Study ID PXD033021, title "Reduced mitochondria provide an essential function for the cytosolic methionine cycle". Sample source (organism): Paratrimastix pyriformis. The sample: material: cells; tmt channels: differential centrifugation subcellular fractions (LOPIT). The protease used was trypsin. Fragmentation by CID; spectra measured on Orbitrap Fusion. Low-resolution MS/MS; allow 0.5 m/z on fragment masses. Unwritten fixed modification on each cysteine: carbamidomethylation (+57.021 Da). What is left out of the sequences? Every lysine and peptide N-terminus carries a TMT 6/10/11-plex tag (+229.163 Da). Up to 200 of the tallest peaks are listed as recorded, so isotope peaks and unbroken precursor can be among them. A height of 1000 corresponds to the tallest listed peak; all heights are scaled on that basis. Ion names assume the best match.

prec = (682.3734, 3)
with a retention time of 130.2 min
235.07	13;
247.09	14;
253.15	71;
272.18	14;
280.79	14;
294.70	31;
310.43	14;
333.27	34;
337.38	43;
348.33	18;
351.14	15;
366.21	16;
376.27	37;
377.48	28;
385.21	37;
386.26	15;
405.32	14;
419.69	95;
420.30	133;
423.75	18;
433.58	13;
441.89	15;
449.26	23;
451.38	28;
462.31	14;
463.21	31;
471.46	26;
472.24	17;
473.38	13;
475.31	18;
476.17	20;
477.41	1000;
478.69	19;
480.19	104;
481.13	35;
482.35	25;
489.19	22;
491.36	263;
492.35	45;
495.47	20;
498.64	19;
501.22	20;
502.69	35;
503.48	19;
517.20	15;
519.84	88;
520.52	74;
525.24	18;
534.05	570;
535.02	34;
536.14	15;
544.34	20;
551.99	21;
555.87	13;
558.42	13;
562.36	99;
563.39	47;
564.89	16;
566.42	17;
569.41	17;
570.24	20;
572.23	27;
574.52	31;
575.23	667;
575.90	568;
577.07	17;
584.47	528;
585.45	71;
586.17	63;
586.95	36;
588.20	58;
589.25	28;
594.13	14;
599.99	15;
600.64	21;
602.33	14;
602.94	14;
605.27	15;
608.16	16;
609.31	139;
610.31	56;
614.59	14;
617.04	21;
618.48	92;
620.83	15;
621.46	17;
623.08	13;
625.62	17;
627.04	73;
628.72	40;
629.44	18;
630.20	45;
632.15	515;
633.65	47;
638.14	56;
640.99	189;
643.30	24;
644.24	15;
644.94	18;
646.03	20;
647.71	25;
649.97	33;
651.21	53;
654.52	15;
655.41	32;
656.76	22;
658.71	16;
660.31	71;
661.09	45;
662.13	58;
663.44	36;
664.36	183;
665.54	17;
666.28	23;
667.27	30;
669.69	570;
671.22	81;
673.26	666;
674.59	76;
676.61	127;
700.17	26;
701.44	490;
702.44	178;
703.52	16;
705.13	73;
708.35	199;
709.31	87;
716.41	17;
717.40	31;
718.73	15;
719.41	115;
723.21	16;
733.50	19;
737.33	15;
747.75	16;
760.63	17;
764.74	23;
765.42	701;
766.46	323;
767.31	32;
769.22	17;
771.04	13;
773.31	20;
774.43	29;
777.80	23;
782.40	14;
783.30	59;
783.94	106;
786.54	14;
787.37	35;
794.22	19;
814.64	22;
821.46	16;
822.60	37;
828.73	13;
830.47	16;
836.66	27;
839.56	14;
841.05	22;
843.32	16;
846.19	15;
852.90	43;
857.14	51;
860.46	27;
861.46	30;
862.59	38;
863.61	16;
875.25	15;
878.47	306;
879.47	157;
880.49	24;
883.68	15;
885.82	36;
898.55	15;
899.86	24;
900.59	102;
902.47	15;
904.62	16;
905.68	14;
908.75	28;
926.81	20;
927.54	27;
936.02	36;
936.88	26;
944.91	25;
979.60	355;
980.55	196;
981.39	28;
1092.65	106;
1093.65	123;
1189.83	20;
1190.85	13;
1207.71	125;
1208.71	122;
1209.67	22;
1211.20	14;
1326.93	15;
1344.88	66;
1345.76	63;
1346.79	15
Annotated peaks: 333.27 -> y3 +GTR, 480.19 -> y4 +F, 609.31 -> y5 +E, 708.35 -> y6 +V, 765.42 -> y7 +G, 878.47 -> y8 +I, 979.60 -> y9 +T, 1092.65 -> y10 +L, 1207.71 -> y11 +D, 673.26 -> y12(2+) +H, 491.36 -> b2 +FN, 701.44 -> b4 +PI, 419.69 -> b5(2+) +H, 477.41 -> b6(2+) +D, 534.05 -> b7(2+) +L, 584.47 -> b8(2+) +T, 640.99 -> b9(2+) +I, 669.69 -> b10(2+) +G, 936.02 -> b15(2+), 632.15 -> b9-18(2+), 676.61 -> parent-18(3+), 481.13 -> y4 isotope, 492.35 -> b2 isotope, 610.31 -> y5 isotope, 702.44 -> b4 isotope, 709.31 -> y6 isotope, 766.46 -> y7 isotope, 879.47 -> y8 isotope, 980.55 -> y9 isotope
Sequences that fit: {"FNPIHDLTIGVEFGTR": "99%"}
PTMs: only the fixed ones
Calculated mass: 2044.0945 Da
Mass error: +1.9 ppm
Matched intensity: 55%
Precursor neutral mass: 2044.098 Da
Stretches of unproven order: F1-N2, P3-I4, G14-T15